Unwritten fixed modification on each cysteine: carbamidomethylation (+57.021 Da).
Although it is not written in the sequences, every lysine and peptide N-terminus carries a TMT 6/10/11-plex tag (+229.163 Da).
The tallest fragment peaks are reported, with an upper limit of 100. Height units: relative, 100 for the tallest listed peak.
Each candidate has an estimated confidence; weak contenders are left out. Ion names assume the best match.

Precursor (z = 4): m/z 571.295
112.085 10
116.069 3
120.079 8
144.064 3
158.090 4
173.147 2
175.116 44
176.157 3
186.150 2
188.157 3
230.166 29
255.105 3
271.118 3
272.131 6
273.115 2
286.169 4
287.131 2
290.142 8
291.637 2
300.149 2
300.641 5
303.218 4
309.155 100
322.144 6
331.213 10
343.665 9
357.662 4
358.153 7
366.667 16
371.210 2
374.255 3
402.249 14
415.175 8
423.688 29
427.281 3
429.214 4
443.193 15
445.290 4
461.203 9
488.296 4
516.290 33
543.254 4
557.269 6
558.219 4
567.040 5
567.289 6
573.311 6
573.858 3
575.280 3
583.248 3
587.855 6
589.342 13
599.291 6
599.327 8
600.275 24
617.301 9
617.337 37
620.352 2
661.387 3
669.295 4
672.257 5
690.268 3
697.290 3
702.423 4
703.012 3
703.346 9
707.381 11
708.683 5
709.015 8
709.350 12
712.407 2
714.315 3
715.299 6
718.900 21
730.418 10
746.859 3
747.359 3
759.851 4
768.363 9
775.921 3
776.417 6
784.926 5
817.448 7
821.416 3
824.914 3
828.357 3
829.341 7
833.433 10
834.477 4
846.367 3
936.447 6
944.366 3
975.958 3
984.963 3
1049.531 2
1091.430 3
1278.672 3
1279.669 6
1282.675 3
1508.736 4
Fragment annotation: Imm-R-17 (112.085), Imm-F (120.079), y1-17 (158.090), y1 (175.116), whole tag (230.166), y2-18 (272.131), y2-17 (273.115), internal ANT (287.131), y2 (290.142), y5-18^2 (300.149), y5-17^2 (300.641), a1 (303.218), y5^2 (309.155), b1 (331.213), y6-18^2 (357.662), y6-17^2 (358.153), y6^2 (366.667), a2 (374.255), b2 (402.249), y7-17^2 (415.175), y7^2 (423.688), internal SK-18 (427.281), y3-17 (429.214), internal N[Deamidated]GNR (443.193), internal SK (445.290), a3 (488.296), b3 (516.290), y4-17 (543.254), parent-17^4 (567.040), parent-17^4 13C (567.289), b7^2 (587.855), a4 (589.342), y5-18 (599.291), b4-18 (599.327), y5-17 (600.275), y5 (617.301), b4 (617.337), internal KFD (620.352), b8^2 (661.387), a5 (702.423), internal SKFD (707.381), b5-18 (712.407), y6-18 (714.315), y6-17 (715.299), b9^2 (718.900), b5 (730.418), y11-17^2 (768.363), b10^2 (775.921), b6 (817.448), b11-17^2 (824.914), y7-18 (828.357), y7-17 (829.341), b11^2 (833.433), y7 (846.367), y8-17 (944.366), y9-17 (1091.430)
Peptide call: TANTISKFDNN[Deamidated]GNRDR
How sure: very strong, 99%
Molecular formula: C89[13C]8H158N28[15N]2O33
Source protein: Protein kinase C beta type (Prkcb, P68404)
Protein's organism: Mus musculus
Measured neutral mass: 2281.151 Da

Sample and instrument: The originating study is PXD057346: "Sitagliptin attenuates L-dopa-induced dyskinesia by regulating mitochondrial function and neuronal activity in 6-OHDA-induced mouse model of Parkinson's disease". Sample source (organism): Mus musculus. Recorded for this sample: run type: fraction series; material: striatum; mixed conditions: vehicle + L-dopa and sitagliptin + L-dopa; fraction: fraction 01. The protease here was trypsin. Mass spectrometer Orbitrap Exploris 240, fragmentation HCD.